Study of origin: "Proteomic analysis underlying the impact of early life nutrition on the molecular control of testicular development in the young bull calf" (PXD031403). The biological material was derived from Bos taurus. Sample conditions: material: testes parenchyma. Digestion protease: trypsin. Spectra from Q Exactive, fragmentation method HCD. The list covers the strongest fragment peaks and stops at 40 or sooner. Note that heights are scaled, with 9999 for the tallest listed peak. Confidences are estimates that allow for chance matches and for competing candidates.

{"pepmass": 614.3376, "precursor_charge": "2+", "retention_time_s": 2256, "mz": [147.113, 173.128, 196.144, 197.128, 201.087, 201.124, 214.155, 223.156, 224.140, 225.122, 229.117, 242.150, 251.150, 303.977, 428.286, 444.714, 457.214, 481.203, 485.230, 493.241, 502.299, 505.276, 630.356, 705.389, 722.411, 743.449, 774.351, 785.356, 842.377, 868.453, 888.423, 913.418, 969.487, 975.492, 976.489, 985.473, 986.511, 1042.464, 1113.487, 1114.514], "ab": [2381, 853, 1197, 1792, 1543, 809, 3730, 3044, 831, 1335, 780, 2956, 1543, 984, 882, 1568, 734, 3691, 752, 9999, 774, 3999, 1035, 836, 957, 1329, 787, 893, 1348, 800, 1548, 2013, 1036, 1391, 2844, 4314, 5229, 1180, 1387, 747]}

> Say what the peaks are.
y1+ +K 147.113
y4+ +NLQ 502.299
y5+ +Q 630.356
y6+ +I 743.449
b2+ +LQ 242.150
b4+ +NE 485.230
y8-NH3+ 969.487
b2-H2O+ 224.140
b2-NH3+ 225.122
a2+ 214.155

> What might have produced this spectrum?
* LQNEIQNLQK (near certain)

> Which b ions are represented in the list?
b2 and b4.

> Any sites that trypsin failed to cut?
None present.

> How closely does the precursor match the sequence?
Theoretical m/z 614.3382; mass error -1.0 ppm.